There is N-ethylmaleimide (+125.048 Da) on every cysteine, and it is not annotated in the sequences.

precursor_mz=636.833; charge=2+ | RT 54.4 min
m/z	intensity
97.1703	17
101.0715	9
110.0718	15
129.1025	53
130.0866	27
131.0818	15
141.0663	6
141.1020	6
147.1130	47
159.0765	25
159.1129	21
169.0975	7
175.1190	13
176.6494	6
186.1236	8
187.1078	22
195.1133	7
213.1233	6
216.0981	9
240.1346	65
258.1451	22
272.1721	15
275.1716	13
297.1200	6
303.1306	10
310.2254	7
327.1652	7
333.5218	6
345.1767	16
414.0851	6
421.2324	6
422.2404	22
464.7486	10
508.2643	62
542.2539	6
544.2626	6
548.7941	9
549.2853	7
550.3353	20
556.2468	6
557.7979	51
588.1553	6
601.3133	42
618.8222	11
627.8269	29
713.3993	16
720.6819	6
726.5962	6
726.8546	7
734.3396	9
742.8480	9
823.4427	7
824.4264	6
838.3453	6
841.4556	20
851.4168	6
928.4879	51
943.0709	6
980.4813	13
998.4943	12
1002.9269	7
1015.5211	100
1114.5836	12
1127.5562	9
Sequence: ASVSSQYKFQK
Certainty: high, 99%
PTMs: none | Calculated mass: 1271.6510 Da | Intensity explained: 80% | Backbone bonds with an ion: 10 of 10 | From protein: Protein transport protein Sec31A (Sec31, A0A0B4LEZ1) | Residues: 59-69 | Protein's organism: Drosophila melanogaster | Observed mass: 1271.651 Da
Peaks accounted for:
- 147.11: y1
- 275.17: y2
- 422.24: y3
- 550.34: y4
- 713.40: y5
- 841.46: y6
- 421.23: y6^2
- 928.49: y7
- 464.75: y7^2
- 1015.52: y8
- 508.26: y8^2
- 1114.58: y9
- 557.80: y9^2
- 601.31: y10^2
- 159.08: b2
- 258.15: b3
- 345.18: b4
- 998.49: b9
- 129.10: y1-H2O
- 130.09: y1-NH3
- 824.43: y6-NH3
- 548.79: y9-H2O^2
- 549.29: y9-NH3^2
- 141.07: b2-H2O
- 240.13: b3-H2O
- 327.17: b4-H2O
- 542.25: b6-H2O
- 980.48: b9-H2O
- 131.08: a2
- 627.83: parent-H2O^2
- 159.11: int SV-CO
- 169.10: int SV-H2O
- 187.11: int SV
- 216.10: int SQ
- 303.13: int SSQ
- 101.07: Imm-Q

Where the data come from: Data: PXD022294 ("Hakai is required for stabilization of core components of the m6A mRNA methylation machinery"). The analysed material came from Drosophila melanogaster. The study asks how the E3 ubiquitin ligase Hakai contributes to the m6A mRNA methyltransferase complex in Drosophila S2R+ cells. Proteome analyses compared Hakai-depleted cells with lacZ dsRNA control cells using SILAC forward and reverse label swaps, and label-free proteomes were acquired for control knockdowns. Sample details: strain: S2R+; material: cells; genotype: control knockdown (lacZ dsRNA). The proteins had been digested by trypsin. Spectra from Q Exactive Plus, fragmentation method HCD.